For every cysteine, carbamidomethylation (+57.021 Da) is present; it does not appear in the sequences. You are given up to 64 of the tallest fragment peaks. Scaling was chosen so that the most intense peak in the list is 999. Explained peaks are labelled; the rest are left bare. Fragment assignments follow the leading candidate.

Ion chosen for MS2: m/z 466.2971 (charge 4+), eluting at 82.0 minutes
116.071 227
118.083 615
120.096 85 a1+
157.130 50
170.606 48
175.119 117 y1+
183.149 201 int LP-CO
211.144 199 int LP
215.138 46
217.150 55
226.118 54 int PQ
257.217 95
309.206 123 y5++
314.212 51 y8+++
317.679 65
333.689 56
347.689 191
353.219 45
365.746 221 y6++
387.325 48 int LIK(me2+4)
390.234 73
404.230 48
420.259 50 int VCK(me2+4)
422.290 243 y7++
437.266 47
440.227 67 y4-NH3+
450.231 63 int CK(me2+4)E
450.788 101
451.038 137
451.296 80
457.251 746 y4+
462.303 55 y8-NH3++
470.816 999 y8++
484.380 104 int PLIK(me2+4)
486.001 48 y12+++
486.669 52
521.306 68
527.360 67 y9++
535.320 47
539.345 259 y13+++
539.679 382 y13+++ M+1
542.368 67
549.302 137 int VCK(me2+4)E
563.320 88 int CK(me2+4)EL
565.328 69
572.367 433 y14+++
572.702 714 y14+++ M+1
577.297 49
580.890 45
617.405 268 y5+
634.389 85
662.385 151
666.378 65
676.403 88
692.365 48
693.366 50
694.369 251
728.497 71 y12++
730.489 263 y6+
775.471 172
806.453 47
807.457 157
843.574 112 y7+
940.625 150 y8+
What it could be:
1. (me2+4)-DVCK(me2+4)ELLPLIK(me2+4)PQGR, probability 90%
Elemental formula: C84H136[2H]12N22O22S; Precursor mass error: -1.0 ppm; Matched intensity: 65%; From protein: Carbonyl reductase [NADPH] 1 (Cbr1, P48758); Location: 120-134; Taxon: Mus musculus; Stretches of unproven order: K4-L6, P12-G14

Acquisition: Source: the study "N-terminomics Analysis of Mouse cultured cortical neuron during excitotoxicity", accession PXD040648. The analysed material came from Mus musculus. Conditions of this sample: strain: C57BL/6; material: primary cortical neurons (embryonic, 7 days in vitro); medium: neurobasal medium with B27; extract: N-terminal peptide enrichment (TAILS); fraction: fraction 2. Digested with trypsin. Fragmentation by HCD; spectra measured on LTQ Orbitrap.